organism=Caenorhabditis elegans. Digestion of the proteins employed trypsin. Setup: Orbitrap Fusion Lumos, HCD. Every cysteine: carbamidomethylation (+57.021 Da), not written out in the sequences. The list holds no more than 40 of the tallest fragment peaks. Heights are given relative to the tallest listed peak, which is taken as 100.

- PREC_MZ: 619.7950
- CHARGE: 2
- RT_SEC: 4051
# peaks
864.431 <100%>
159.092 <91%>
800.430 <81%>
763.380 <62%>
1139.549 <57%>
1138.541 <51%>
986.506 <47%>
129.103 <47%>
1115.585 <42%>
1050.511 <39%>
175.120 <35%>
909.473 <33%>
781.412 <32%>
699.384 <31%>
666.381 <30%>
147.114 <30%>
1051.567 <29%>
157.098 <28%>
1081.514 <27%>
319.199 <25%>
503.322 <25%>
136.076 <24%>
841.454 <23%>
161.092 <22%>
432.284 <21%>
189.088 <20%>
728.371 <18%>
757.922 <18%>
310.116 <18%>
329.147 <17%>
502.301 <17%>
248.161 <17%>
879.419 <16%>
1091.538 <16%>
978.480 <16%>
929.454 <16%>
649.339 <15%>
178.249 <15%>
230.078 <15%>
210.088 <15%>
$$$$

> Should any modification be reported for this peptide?
Yes, it is modified: oxidation on M6.

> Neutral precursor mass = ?
1237.575 Da [(m/z − 1.00728) × 2].

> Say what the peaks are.
ion	m/z
y1 +R	175.120
y4 +EVV	502.301
y5 +M(ox)	649.339
y6 +N	763.380
y7 +T	864.431
y8 +W	1050.511
b2 +ST	189.088
y6-64	699.384
y7-64	800.430
y8-64	986.506
a2	161.092
immonium W	159.092

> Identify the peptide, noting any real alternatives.
#1 STWTNM(ox)EVVR | confident, 99%

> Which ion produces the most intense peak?
The signal at m/z 864.431 is annotated y7: the last 7 residues (TNMEVVR), charge 1+.

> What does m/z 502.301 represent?
m/z 502.301 = y4; the last 4 residues (EVVR), charge 1+.